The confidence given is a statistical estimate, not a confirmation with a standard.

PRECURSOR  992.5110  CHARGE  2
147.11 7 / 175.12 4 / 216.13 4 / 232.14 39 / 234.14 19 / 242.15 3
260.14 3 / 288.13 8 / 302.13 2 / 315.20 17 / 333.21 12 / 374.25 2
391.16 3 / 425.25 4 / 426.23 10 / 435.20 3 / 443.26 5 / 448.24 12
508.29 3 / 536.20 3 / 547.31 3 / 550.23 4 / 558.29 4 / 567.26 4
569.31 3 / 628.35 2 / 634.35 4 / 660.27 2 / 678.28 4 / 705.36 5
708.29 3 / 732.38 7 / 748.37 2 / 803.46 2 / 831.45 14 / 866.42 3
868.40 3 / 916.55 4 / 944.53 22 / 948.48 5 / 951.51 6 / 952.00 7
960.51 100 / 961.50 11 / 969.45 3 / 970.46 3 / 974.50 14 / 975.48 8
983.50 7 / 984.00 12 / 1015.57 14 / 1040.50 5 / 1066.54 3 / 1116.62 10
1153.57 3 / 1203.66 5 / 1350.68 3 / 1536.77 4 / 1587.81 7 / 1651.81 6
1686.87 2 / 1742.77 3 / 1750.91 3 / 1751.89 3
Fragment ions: [(147.11, "y1 +K"), (234.14, "y2 +S"), (333.21, "y3 +V"), (448.24, "y4 +D"), (547.31, "y5 +V"), (634.35, "y6 +S"), (868.40, "y8 +SM(+15.99)"), (969.45, "y9 +T"), (1040.50, "y10 +A"), (1153.57, "y11 +I"), (569.31, "b5"), (732.38, "b6 +Y"), (831.45, "b7 +V"), (944.53, "b8 +I"), (1015.57, "b9 +A"), (508.29, "b9^2"), (1116.62, "b10 +T"), (1203.66, "b11 +S"), (1350.68, "b12 +M(+15.99)"), (1536.77, "b14 +SV"), (1651.81, "b15 +D"), (216.13, "y2-H2O"), (315.20, "y3-H2O"), (1587.81, "b15-CH4SO"), (960.51, "parent-CH4SO^2"), (983.50, "parent-H2O^2"), (984.00, "parent-NH3^2"), (302.13, "internal SVD"), (970.46, "y9 M+1")]
Suggested sequence: RVNQAYVIATSM(+15.99)SVDVSK
Reliability: 99%
Elemental formula: C84H142N24O29S; Share of listed intensity explained: 62%; Bonds covered: 13 of 17; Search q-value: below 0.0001; Source protein: 60S ribosomal protein L6 (Esi_0055_0025, D7G468); Residues: 82-99; Organism: Ectocarpus siliculosus; Neutral mass: 1983.007 Da; Order taken from the database: R1-A5

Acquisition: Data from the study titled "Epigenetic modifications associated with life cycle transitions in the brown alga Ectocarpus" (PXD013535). The sample comes from Ectocarpus siliculosus. Peptides were generated by digestion with trypsin. Data were collected with HCD fragmentation on Q Exactive HF-X.